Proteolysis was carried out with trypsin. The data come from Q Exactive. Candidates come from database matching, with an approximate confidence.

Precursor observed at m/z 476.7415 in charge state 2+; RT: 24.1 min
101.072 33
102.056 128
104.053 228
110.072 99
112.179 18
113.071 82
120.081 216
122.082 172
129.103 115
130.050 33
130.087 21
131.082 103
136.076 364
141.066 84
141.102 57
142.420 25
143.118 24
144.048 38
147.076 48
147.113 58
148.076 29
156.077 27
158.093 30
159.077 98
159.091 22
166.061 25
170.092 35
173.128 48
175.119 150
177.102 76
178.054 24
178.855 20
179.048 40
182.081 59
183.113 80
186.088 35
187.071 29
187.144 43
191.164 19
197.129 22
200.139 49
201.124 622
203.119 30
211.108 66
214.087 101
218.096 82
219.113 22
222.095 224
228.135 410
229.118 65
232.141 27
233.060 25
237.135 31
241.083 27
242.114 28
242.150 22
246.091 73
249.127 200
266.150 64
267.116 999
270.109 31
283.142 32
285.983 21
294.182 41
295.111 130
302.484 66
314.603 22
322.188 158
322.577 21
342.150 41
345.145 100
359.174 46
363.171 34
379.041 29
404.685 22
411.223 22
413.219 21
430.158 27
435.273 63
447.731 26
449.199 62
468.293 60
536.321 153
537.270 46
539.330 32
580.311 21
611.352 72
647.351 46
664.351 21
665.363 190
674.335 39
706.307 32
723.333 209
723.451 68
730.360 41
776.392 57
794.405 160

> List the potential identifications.
GTEETIFR (99%)

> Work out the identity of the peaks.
{"102.056": "imm. E", "120.081": "imm. F", "131.082": "a2", "141.066": "b2-18", "158.093": "y1-17", "159.077": "b2", "175.119": "y1", "270.109": "b3-18", "322.188": "y2", "435.273": "y3", "536.321": "y4", "647.351": "y5-18", "665.363": "y5", "776.392": "y6-18", "794.405": "y6"}